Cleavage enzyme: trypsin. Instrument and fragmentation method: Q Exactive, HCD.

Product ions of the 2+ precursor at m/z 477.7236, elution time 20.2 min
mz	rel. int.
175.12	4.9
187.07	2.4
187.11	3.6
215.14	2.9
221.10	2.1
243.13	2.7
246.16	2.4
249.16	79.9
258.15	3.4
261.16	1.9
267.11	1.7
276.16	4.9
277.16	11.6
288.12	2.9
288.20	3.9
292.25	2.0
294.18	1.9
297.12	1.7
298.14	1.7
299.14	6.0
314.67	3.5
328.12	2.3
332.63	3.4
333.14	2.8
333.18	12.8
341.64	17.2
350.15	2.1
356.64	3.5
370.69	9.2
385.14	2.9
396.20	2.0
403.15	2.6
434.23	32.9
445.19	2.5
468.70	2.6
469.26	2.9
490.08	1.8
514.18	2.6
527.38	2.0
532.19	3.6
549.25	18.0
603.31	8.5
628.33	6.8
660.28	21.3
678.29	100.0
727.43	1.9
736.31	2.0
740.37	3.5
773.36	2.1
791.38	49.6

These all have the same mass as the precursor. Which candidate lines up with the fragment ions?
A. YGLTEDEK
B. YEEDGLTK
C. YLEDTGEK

Chosen: C (YLEDTGEK). b and y ion matches: 3 for A, 2 for B and 8 for C.

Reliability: confident, 99%
Assigned peaks:
y6 678.29
a2 249.16
y7 791.38
y4 434.23
y6-H2O 660.28
y5 549.25
y3 333.18
b2 277.16
y2 276.16
y2-H2O 258.15
internal-TGE 288.12
internal-LE-CO 215.14
internal-LE 243.13
internal-EDTG 403.15
internal-GE 187.07
y7-H2O 773.36
y7^2+ 396.20